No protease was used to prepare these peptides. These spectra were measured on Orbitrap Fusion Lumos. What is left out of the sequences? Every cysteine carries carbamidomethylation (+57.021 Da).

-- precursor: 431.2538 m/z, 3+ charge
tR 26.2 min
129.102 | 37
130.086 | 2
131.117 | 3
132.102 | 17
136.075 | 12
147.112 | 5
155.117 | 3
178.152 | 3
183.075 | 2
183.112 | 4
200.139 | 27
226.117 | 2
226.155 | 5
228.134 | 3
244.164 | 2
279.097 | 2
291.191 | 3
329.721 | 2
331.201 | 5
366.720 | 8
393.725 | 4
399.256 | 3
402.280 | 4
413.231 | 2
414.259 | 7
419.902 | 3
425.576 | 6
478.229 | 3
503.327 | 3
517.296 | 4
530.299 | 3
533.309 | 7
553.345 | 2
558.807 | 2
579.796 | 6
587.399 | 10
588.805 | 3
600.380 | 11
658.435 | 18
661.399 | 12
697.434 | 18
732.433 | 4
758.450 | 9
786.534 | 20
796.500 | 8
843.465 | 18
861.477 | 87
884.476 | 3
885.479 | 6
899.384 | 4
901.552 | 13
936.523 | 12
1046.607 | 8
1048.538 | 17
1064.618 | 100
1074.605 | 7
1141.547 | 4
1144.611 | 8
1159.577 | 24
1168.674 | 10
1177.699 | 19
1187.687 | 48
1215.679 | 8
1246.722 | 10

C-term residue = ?
It is lysine (K).

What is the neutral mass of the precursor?
Evaluating 3 × (m/z − 1.00728) gives 1290.740 Da.

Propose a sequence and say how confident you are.
#1 NLYDKAGKVRK, high, 99%

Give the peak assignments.
129.102 -> y1-H2O, 130.086 -> y1-NH3, 136.075 -> Y immonium, 147.112 -> y1, 200.139 -> a2, 228.134 -> b2, 329.721 -> y6^2+, 402.280 -> y3, 425.576 -> p-NH3^3+, 478.229 -> int(YDKA), 587.399 -> y5, 658.435 -> y6, 786.534 -> y7, 901.552 -> y8, 1046.607 -> y9-H2O, 1064.618 -> y9, 1177.699 -> y10

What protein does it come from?
Dolichyl-diphosphooligosaccharide--protein glycosyltransferase subunit STT3B (STT3B, Q8TCJ2), residues 509 to 519.